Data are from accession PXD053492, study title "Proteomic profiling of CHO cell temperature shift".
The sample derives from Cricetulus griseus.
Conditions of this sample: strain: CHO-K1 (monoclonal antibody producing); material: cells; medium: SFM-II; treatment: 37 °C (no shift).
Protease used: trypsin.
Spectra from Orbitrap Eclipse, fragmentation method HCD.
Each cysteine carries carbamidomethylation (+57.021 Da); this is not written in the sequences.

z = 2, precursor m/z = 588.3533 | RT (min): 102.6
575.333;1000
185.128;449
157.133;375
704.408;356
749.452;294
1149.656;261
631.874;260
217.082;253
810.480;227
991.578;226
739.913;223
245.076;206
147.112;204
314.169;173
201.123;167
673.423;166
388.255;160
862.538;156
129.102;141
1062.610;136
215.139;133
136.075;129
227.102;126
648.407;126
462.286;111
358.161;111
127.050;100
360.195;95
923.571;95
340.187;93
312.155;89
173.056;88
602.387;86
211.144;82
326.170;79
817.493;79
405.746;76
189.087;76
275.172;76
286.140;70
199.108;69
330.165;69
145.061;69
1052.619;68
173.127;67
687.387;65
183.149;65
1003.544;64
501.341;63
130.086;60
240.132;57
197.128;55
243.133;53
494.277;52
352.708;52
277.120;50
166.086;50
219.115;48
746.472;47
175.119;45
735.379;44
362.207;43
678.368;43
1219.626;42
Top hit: LAELTFLLQK (prob. 99%)
PTMs: none | Elemental formula: C56H94N12O15 | Neutral mass: 1174.692 Da | Order not fixed by the main ion series: none
Interpreted peaks:
575.333;1000 "?"
185.128;449 "b(2)"
157.133;375 "a(2)"
704.408;356 "?"
749.452;294 "y(6)"
1149.656;261 "?"
631.874;260 "?"
217.082;253 "?"
810.480;227 "?"
991.578;226 "y(8)"
739.913;223 "?"
245.076;206 "?"
147.112;204 "y(1)"
314.169;173 "b(3)"
201.123;167 "?"
673.423;166 "?"
388.255;160 "y(3)"
862.538;156 "y(7)"
129.102;141 "y(1)-18"
1062.610;136 "y(9)"
215.139;133 "?"
136.075;129 "?"
227.102;126 "?"
648.407;126 "y(5)"
462.286;111 "?"
358.161;111 "?"
127.050;100 "?"
360.195;95 "?"
923.571;95 "?"
340.187;93 "?"
312.155;89 "?"
173.056;88 "?"
602.387;86 "?"
211.144;82 "?"
326.170;79 "?"
817.493;79 "?"
405.746;76 "?"
189.087;76 "?"
275.172;76 "y(2)"
286.140;70 "?"
199.108;69 "?"
330.165;69 "?"
145.061;69 "?"
1052.619;68 "?"
173.127;67 "?"
687.387;65 "?"
183.149;65 "?"
1003.544;64 "?"
501.341;63 "y(4)"
130.086;60 "y(1)-17"
240.132;57 "?"
197.128;55 "?"
243.133;53 "?"
494.277;52 "?"
352.708;52 "?"
277.120;50 "?"
166.086;50 "?"
219.115;48 "?"
746.472;47 "?"
175.119;45 "?"
735.379;44 "?"
362.207;43 "internal LTF"
678.368;43 "?"
1219.626;42 "?"
Apparently also in the isolation window: GDLSELPELHALTAGLK (3+, m/z 588.66): b(2) 173.06, b(3) 286.14, y(6) 602.39, y(7) 673.42, y(8) 810.48, y(9) 923.57, y(11) 1149.66